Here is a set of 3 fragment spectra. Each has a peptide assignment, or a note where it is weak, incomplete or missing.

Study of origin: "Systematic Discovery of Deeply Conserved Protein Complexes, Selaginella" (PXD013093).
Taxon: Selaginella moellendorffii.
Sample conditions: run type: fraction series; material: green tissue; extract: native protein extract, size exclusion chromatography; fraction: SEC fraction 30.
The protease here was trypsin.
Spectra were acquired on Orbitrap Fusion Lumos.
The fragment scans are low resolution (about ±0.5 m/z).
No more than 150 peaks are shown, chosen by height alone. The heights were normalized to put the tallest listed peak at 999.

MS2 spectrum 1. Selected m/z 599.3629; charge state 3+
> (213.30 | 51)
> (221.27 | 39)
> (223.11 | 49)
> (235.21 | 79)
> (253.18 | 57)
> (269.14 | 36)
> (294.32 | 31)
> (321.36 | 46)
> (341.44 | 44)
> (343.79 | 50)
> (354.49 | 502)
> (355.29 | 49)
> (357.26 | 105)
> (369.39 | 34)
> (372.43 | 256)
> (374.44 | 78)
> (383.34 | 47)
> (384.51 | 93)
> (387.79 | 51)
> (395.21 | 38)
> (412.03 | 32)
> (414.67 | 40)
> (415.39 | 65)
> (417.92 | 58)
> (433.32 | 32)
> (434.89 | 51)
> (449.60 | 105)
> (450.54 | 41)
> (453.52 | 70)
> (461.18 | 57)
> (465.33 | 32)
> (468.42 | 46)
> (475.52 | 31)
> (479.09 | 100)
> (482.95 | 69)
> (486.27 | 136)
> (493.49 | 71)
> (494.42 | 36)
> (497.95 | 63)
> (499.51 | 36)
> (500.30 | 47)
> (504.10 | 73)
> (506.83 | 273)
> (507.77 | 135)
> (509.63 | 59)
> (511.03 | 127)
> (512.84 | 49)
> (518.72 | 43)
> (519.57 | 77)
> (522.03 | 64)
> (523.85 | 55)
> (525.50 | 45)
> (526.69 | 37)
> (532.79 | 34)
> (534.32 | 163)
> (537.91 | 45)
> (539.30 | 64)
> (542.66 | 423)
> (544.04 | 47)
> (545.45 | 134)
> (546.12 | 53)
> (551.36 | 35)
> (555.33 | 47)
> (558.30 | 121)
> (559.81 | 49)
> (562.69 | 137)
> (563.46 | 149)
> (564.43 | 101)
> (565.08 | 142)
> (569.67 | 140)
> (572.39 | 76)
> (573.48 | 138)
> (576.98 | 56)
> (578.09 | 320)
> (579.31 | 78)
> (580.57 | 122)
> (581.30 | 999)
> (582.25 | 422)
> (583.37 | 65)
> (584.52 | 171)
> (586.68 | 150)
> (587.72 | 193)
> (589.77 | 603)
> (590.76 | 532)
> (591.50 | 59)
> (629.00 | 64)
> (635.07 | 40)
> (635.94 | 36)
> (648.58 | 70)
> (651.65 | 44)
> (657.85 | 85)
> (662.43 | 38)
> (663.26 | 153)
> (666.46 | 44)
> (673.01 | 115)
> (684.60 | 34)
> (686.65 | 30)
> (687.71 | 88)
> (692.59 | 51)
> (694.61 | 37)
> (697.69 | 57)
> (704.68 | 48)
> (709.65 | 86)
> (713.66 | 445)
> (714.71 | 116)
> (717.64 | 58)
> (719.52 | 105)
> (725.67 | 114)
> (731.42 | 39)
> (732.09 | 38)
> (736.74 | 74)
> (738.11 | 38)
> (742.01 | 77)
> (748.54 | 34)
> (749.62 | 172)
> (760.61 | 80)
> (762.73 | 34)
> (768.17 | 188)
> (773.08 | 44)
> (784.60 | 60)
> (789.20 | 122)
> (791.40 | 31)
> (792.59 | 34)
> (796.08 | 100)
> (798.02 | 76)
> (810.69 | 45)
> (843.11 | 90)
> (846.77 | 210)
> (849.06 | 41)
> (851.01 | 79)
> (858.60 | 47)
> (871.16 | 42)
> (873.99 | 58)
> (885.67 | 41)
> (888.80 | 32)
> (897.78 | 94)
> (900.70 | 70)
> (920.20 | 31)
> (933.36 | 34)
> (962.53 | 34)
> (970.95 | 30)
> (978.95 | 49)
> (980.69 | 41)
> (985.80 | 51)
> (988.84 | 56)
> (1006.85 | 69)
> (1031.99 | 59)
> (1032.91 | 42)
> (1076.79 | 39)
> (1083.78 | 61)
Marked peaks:
357.26 y7^2
449.60 y9^2
506.83 b11^2
542.66 b12^2
725.67 b16^2
713.66 y7 or y14^2
Ranking:
* GAAGLVM[Oxidation]ALVLAPVLGLSK	fair
Measured neutral mass: 1795.067 Da

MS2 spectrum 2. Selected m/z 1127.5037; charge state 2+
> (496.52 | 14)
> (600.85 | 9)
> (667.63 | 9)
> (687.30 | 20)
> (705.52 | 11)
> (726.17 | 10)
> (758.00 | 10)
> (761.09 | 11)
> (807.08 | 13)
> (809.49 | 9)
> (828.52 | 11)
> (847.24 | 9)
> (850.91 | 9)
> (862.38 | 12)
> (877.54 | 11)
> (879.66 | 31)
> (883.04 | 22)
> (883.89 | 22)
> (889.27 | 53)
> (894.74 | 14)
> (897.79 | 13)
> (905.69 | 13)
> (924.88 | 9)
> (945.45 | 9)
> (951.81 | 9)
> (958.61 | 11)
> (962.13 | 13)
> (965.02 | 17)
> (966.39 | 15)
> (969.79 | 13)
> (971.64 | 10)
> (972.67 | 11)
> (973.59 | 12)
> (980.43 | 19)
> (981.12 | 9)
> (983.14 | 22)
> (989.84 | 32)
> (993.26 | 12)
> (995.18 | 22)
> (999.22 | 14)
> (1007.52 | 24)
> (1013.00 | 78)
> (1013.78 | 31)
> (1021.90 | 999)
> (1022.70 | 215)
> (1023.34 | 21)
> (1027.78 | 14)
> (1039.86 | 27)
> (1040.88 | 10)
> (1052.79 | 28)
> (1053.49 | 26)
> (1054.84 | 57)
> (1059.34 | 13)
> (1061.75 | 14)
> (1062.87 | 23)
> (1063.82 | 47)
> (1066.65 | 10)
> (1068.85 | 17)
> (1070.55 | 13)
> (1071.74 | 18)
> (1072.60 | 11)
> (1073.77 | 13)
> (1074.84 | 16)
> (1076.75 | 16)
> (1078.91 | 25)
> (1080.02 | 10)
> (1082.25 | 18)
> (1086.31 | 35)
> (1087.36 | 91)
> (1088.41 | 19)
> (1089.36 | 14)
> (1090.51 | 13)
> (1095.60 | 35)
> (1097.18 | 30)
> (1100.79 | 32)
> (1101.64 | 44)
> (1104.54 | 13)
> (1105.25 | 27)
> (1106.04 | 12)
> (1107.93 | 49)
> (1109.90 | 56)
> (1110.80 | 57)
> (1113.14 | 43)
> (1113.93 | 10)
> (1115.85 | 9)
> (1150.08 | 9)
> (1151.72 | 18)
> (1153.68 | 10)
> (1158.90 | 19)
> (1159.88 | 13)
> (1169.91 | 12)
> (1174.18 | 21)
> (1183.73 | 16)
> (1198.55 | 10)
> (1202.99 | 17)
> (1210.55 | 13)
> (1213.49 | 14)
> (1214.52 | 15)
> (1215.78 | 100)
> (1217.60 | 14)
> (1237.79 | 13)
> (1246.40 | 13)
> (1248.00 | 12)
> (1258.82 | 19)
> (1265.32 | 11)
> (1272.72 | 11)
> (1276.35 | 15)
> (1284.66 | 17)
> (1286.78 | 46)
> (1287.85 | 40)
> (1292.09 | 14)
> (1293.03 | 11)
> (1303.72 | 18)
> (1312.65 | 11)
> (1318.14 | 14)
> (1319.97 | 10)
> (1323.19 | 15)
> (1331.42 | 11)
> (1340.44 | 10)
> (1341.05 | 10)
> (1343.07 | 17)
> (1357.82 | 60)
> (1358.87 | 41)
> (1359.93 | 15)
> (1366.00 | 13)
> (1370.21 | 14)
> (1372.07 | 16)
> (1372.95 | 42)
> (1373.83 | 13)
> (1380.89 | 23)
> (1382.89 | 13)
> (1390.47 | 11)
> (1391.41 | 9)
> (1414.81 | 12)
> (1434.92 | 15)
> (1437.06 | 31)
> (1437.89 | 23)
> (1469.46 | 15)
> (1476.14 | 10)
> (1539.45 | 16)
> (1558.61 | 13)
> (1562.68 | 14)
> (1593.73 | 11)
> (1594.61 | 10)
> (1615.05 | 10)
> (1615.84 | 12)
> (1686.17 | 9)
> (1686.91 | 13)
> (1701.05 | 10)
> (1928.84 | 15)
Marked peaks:
1052.79 y8
1215.78 y9
1286.78 y10
1357.82 y11
1021.90 y19^2
1039.86 b12
879.66 b10-18
1040.88 b12+i
1287.85 y10+i
1358.87 y11+i
Ranking:
* LVPGDSAGTVAAYYM[Oxidation]SSDDYR	good
Error: +1.4 ppm
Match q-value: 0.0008
Measured neutral mass: 2252.993 Da

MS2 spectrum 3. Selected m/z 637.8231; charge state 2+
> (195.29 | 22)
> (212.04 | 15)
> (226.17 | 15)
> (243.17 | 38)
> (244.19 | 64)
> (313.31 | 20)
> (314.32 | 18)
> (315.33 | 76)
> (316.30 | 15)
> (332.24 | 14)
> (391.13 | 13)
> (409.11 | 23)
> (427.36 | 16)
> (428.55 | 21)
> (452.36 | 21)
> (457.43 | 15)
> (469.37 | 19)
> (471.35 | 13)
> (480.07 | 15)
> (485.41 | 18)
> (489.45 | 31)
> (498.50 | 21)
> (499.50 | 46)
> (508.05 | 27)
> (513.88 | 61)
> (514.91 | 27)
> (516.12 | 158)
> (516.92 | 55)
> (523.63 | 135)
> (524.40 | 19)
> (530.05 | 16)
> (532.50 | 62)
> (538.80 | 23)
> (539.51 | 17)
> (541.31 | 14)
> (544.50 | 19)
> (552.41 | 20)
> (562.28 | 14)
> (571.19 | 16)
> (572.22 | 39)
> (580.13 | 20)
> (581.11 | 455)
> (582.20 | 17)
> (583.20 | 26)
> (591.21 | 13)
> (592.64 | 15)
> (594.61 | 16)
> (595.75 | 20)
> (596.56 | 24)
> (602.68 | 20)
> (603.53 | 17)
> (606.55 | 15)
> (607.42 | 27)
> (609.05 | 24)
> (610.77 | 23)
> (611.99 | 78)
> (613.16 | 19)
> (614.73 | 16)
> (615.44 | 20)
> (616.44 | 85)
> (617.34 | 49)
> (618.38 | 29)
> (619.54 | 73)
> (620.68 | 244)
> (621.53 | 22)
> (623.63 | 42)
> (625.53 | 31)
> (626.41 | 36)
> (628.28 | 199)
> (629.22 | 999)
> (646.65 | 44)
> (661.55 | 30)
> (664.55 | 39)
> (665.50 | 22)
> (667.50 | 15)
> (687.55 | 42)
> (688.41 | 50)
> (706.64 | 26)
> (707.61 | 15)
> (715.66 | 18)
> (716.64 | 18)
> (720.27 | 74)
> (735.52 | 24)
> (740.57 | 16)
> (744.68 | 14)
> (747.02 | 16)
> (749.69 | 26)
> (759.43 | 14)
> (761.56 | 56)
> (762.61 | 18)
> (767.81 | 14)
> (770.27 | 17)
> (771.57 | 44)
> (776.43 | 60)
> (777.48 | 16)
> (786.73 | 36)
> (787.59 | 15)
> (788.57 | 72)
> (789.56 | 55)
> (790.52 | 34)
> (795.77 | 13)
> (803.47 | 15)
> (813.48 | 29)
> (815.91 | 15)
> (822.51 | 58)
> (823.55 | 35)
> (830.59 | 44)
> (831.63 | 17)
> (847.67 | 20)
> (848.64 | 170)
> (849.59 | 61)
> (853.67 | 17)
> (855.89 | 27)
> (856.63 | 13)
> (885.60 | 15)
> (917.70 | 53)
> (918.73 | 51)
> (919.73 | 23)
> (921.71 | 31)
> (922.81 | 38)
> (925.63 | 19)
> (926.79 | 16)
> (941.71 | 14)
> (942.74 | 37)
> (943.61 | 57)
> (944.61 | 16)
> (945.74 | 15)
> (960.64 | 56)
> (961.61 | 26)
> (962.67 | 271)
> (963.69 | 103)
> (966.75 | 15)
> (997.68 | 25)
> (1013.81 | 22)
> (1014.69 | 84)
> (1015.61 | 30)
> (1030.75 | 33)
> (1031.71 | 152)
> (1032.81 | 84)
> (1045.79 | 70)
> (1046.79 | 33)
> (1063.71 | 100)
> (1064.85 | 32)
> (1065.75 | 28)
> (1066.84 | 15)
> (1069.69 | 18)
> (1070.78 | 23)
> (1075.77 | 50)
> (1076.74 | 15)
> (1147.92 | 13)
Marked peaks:
244.19 y2
315.33 y3
428.55 y4
499.50 y5
646.65 y6
761.56 y7
848.64 y8
962.67 y9
1063.71 y10
581.11 y11^2
313.31 b3
776.43 b7
960.64 b9
1031.71 b10
523.63 y10-18^2
195.29 b2-17
943.61 b9-17
1014.69 b10-17
629.22 precursor-18^2
762.61 y7+i
777.48 b7+i
849.59 y8+i
961.61 b9+i
963.69 y9+i
1015.61 b10-17+i
1032.81 b10+i
1064.85 y10+i
Ranking:
* NPTNSDFALAPK	firm
Error: +1.1 ppm
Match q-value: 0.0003
Measured neutral mass: 1273.632 Da